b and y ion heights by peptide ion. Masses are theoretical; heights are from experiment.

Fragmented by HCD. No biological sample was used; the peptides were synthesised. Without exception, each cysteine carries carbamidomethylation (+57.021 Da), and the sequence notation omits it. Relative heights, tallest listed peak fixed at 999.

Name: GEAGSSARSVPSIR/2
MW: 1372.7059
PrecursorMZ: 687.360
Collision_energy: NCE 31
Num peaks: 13
175.119 368 y1
187.071 125 b2
258.108 100 b3
288.203 28 y2
472.288 226 y4
558.810 28 y11^2+
571.356 29 y5
594.328 999 y12^2+
658.388 117 y6
716.332 23 b8
902.433 220 b10
1086.517 88 b12
1199.601 218 b13

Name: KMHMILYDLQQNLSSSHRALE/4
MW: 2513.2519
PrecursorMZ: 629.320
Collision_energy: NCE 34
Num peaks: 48
148.060 617 y1
199.104 68 b3^2+
260.143 65 b2
261.145 132 y2
264.625 85 b4^2+
313.174 80 y5^2+
321.167 381 b5^2+
332.182 26 y3
356.690 61 y6^2+
377.709 680 b6^2+
397.202 366 b3
400.206 127 y7^2+
425.219 43 b10^3+
443.723 326 y8^2+
457.232 39 y12^3+
459.240 288 b7^2+
488.283 326 y4
494.927 32 y13^3+
500.265 192 y9^2+
516.754 959 b8^2+
528.242 609 b4
533.269 22 y14^3+
557.286 327 y10^2+
573.296 247 b9^2+
621.315 500 y11^2+
625.342 356 y5
637.325 153 b10^2+
641.326 905 b5
676.333 481 b17^3+
685.345 400 y12^2+
701.354 122 b11^2+
712.374 432 y6
741.887 377 y13^2+
754.410 519 b6
758.376 94 b12^2+
799.400 988 y14^2+
799.406 988 y7
858.434 41 b14^2+
880.932 351 y15^2+
886.438 999 y8
917.474 100 b7
937.474 104 y16^2+
999.522 216 y9
1032.500 346 b8
1113.565 218 y10
1145.585 95 b9
1241.623 132 y11
1273.643 32 b10

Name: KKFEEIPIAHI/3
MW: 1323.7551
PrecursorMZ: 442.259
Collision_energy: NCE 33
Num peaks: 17
129.102 226 b2^2+
132.102 86 y1
257.197 123 b2
267.158 7 b4^2+
269.161 999 y2
275.671 940 y5^2+
331.679 69 b5^2+
340.198 672 y3
388.221 36 b6^2+
404.266 45 b3
436.747 18 b7^2+
453.282 232 y4
533.308 68 b4
550.335 889 y5
662.351 380 b5
775.435 69 b6
1056.609 5 b9

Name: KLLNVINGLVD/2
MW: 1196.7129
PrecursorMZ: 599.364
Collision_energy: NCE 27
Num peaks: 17
134.045 64 y1
233.113 516 y2
242.186 12 b2
355.270 30 b3
398.258 22 b7^2+
426.769 232 b8^2+
469.313 168 b4
483.311 62 b9^2+
517.262 14 y5
532.845 20 b10^2+
568.382 86 b5
630.346 26 y6
681.466 87 b6
795.509 39 b7
852.530 444 b8
965.614 999 b9
1064.683 31 b10

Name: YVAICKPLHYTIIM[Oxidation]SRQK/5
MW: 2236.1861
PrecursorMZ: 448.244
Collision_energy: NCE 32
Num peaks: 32
147.113 688 y1
216.140 73 y3^2+
259.656 68 y4^2+
263.139 405 b2
334.176 210 b3
389.716 208 y6^2+
416.723 150 b7^2+
431.564 193 y10^3+
446.258 206 y7^2+
473.265 66 b8^2+
487.264 68 b12^3+
496.781 342 y8^2+
501.610 167 y12^3+
518.305 414 y4
541.794 150 b9^2+
544.308 318 y13^3+
578.313 423 y9^2+
597.652 608 y14^3+
623.326 97 b10^2+
635.346 168 y15^3+
646.843 372 y10^2+
659.025 261 y16^3+
665.340 558 y5
703.385 132 y11^2+
751.911 999 y12^2+
778.424 466 y6
815.958 221 y13^2+
832.439 64 b7
891.508 227 y7
895.974 161 y14^2+
992.556 220 y8
1155.619 119 y9

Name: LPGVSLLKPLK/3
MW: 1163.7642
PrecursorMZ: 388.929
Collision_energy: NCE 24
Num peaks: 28
147.113 67 y1
179.128 4 y3^2+
211.144 42 b2
243.176 4 y4^2+
260.197 16 y2
268.166 2 b3
299.718 8 y5^2+
356.260 6 y6^2+
357.250 177 y3
367.234 11 b4
399.776 69 y7^2+
404.768 2 b8^2+
449.310 32 y8^2+
453.295 26 b9^2+
454.266 68 b5
477.821 257 y9^2+
485.345 81 y4
509.837 5 b10^2+
526.347 999 y10^2+
567.350 57 b6
598.429 89 y5
680.434 4 b7
711.513 48 y6
798.545 164 y7
808.529 16 b8
897.613 29 y8
905.582 23 b9
954.635 62 y9

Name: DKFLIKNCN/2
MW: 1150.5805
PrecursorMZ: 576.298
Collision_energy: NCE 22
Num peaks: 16
133.061 88 y1
244.129 786 b2
293.091 127 y2
391.198 511 b3
407.134 189 y3
454.737 34 y7^2+
504.282 497 b4
510.271 358 b8^2+
518.784 619 y8^2+
535.229 859 y4
617.366 448 b5
648.313 779 y5
761.397 714 y6
859.504 48 b7
908.466 999 y7
1019.534 35 b8

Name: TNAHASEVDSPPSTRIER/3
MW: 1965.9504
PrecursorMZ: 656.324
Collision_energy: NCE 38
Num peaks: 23
175.119 274 y1
216.098 198 b2
287.135 58 b3
304.162 28 y2
417.246 27 y3
424.194 115 b4
429.743 48 y7^2+
478.270 192 y8^2+
495.231 86 b5
521.786 999 y9^2+
579.299 45 y10^2+
628.833 117 y11^2+
693.355 64 y12^2+
711.306 40 b7
736.871 311 y13^2+
772.389 414 y14^2+
832.405 33 b16^2+
840.919 82 y15^2+
858.479 49 y7
876.437 58 y16^2+
925.401 35 b9
1042.564 61 y9
1157.591 34 y10

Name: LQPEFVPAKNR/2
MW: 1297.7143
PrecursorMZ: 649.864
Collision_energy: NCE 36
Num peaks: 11
175.119 260 y1
242.150 246 b2
289.162 29 y2
293.177 32 y5^2+
529.293 221 y9^2+
585.347 814 y5
684.415 137 y6
831.484 378 y7
882.472 41 b8
960.526 156 y8
1057.579 999 y9

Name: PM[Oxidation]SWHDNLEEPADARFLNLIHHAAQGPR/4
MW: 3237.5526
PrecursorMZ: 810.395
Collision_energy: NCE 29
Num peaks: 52
175.119 51 y1
245.095 286 b2
272.172 28 y2
329.193 70 y3
332.127 112 b3
368.696 801 y7^2+
437.226 697 y8^2+
442.671 106 b7^2+
457.252 68 y4
493.768 49 y9^2+
499.213 63 b8^2+
518.207 78 b4
528.289 321 y5
563.735 127 b9^2+
567.653 999 y15^3+
599.326 791 y6
605.996 39 y16^3+
628.256 138 b10^2+
655.266 85 b5
662.026 520 y18^3+
663.873 24 y12^2+
705.040 176 y19^3+
713.990 95 b18^3+
736.385 790 y7
748.054 56 y20^3+
751.685 38 b19^3+
770.293 57 b6
785.749 49 y21^3+
789.379 78 b20^3+
823.763 117 y22^3+
835.066 121 b21^3+
850.976 181 y15^2+
862.105 190 y23^3+
873.444 440 y8
880.752 80 b22^3+
884.336 33 b7
904.431 96 b23^3+
907.792 427 y24^3+
969.818 37 y25^3+
970.796 35 b25^3+
992.535 344 y18^2+
998.829 170 y26^3+
1057.056 99 y19^2+
1070.481 131 b18^2+
1121.577 124 y20^2+
1126.462 68 b9
1127.023 193 b19^2+
1183.565 279 b20^2+
1235.141 43 y22^2+
1252.095 97 b21^2+
1255.505 106 b10
1538.622 81 b13

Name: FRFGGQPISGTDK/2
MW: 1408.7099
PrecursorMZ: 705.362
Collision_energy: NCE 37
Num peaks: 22
147.113 384 y1
262.140 431 y2
304.177 145 b2
347.177 83 b6^2+
363.187 140 y3
395.703 128 b7^2+
420.209 227 y4
451.245 20 b3
507.241 472 y5
565.288 159 b5
620.325 33 y6
693.347 999 b6
717.378 217 y7
790.399 71 b7
902.458 22 y9
903.484 200 b8
959.479 31 y10
990.516 76 b9
1047.537 104 b10
1106.548 46 y11
1148.585 48 b11
1263.612 187 b12

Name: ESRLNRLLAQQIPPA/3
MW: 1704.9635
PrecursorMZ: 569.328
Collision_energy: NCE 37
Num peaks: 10
187.108 524 y2
284.160 826 y3
373.183 18 b3
378.709 21 b6^2+
491.793 36 b8^2+
527.312 89 b9^2+
591.341 332 b10^2+
655.370 999 b11^2+
711.912 160 b12^2+
760.439 17 b13^2+